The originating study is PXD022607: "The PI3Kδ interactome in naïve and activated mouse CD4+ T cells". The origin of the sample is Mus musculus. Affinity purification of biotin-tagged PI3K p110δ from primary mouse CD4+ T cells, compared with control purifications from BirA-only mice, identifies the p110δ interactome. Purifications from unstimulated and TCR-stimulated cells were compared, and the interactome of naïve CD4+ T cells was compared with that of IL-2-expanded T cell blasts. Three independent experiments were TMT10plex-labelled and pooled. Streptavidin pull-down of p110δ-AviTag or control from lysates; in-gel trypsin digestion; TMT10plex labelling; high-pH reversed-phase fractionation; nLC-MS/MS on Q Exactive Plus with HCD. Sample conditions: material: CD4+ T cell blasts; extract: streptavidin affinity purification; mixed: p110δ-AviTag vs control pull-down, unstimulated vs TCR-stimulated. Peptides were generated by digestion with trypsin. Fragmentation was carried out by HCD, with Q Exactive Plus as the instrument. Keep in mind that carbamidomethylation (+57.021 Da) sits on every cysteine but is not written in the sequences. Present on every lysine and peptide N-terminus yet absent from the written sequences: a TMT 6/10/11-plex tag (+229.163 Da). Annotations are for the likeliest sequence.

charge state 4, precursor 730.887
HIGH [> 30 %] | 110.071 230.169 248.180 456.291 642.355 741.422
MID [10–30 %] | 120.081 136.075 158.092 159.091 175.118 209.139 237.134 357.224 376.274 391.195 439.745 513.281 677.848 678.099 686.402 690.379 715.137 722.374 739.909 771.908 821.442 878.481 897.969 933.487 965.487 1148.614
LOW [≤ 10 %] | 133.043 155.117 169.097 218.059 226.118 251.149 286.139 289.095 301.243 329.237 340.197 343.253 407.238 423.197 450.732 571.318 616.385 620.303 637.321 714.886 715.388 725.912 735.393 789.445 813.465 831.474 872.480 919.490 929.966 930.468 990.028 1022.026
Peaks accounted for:
| m/z | ion |
|---|---|
| 110.071 | immonium H |
| 133.043 | immonium C(cam) |
| 158.092 | y1-NH3 |
| 169.097 | internal VS[Dehydrated] |
| 175.118 | y1 |
| 209.139 | internal HV-CO |
| 218.059 | internal CG |
| 230.169 | intact tag |
| 237.134 | internal HV |
| 251.149 | internal LH |
| 286.139 | internal VAD |
| 289.095 | internal CGA |
| 301.243 | a1 |
| 329.237 | b1 |
| 340.197 | y3-NH3 |
| 357.224 | y3 |
| 407.238 | b5(2+) |
| 423.197 | internal HVAD |
| 439.745 | y8(2+) |
| 456.291 | y4 |
| 513.281 | b7(2+) |
| 571.318 | y5 |
| 637.321 | b9(2+) |
| 642.355 | y6 |
| 714.886 | precursor-CH4SO(4+) |
| 715.137 | precursor-CH4SO(4+) M+1 |
| 715.388 | precursor-CH4SO(4+) M+2 |
| 722.374 | b11(2+) |
| 741.422 | y7 |
| 771.908 | b12(2+) |
| 821.442 | b13(2+) |
| 878.481 | y8 |
| 897.969 | y17(2+) |
| 929.966 | b15(2+) |
| 930.468 | b15(2+) M+1 |
| 965.487 | b16(2+) |
| 1022.026 | b17(2+) |
Call: VQAERPDTM[Oxidation]LGVVCGALHVADVS[Dehydrated]LR [probable, 90%]
Modified residues: oxidation on M9 and dehydration on S23; Organism: Mus musculus; Neutral mass: 2919.519 Da